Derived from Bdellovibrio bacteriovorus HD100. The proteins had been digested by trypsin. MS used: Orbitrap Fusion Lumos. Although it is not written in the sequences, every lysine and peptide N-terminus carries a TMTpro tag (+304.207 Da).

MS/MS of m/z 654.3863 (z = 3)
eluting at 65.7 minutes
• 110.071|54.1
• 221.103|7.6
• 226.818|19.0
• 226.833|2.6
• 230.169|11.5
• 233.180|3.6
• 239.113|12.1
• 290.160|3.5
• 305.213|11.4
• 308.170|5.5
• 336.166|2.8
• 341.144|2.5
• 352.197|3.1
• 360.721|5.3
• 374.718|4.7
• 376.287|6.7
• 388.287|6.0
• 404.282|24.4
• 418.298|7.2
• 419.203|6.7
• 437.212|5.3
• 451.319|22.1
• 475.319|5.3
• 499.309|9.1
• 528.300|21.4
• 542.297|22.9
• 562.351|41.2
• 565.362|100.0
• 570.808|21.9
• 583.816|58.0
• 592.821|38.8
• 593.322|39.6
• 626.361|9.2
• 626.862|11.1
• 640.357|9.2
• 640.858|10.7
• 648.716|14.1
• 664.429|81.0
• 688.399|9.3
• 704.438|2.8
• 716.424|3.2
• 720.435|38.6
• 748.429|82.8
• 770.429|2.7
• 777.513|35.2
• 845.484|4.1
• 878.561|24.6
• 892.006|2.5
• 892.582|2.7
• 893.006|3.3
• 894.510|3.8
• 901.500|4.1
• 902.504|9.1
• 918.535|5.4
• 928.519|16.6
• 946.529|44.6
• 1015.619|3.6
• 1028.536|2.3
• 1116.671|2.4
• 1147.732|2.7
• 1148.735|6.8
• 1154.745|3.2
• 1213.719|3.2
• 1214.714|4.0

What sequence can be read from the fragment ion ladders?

Charge 3+ and m/z 654.3863 put the neutral mass of the precursor at 1960.137 Da.

Series: y; read from: C-terminus; start: water plus a proton (19.018):
y1 451.319: +432.301 = K(+304.21)
y? 565.362: +114.043 = maybe N, or G + G
y? 664.429: +99.067 = V
y? 777.513: +113.084 = L/I
y? 878.561: +101.048 = T
y? 1015.619: +137.058 = H
y? 1116.671: +101.052 = T
y? 1213.719: +97.048 = P
Step from the last y ion to MH+: 747.43 = a gap that this step does not resolve

b ladder as read from the N-terminus, with a proton (1.007) as the base:
b1 404.282: +403.275 = V with the terminal +304.21
b3 562.351: +158.069 = perhaps A + S, or G + T (order unknown)
b4 748.429: +186.078 = W
b5 845.484: +97.055 = P
b6 946.529: +101.045 = T

So far the sequence reads V<158.069>WPTHTLV<114.043>K, with masses in place of the unread parts. L stands for leucine or isoleucine, which have the same mass.

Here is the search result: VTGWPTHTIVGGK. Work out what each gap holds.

The gap of 158.069 is TG, calculated 158.069.
The gap of 114.043 is GG, calculated 114.043.
The whole peptide comes to 1960.139 Da, against 1960.137 measured.

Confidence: 99%
Peak annotations:
- y1, 451.319
- y3, 565.362
- y4, 664.429
- y5, 777.513
- y6, 878.561
- y7, 1015.619
- y8, 1116.671
- y9, 1213.719
- b1, 404.282
- b3, 562.351
- b4, 748.429
- b5, 845.484
- b6, 946.529
- b7^2, 542.297
- b8^2, 592.821
- y7-H2O^2, 499.309
- y12-H2O^2, 770.429
- b6-H2O, 928.519
- b8-H2O^2, 583.816
- b9-H2O^2, 640.357
- a1, 376.287
- a4, 720.435
- a6, 918.535
- precursor-NH3^3, 648.716
- int(TH-H2O), 221.103
- int(TH), 239.113
- int(PTH), 336.166
- int(HTI), 352.197
- int(PTHT), 437.212
- imm H, 110.071
- cleaved tag, 305.213
- b8^2 isotope, 593.322
- b9-H2O^2 isotope, 640.858
- y9 isotope, 1214.714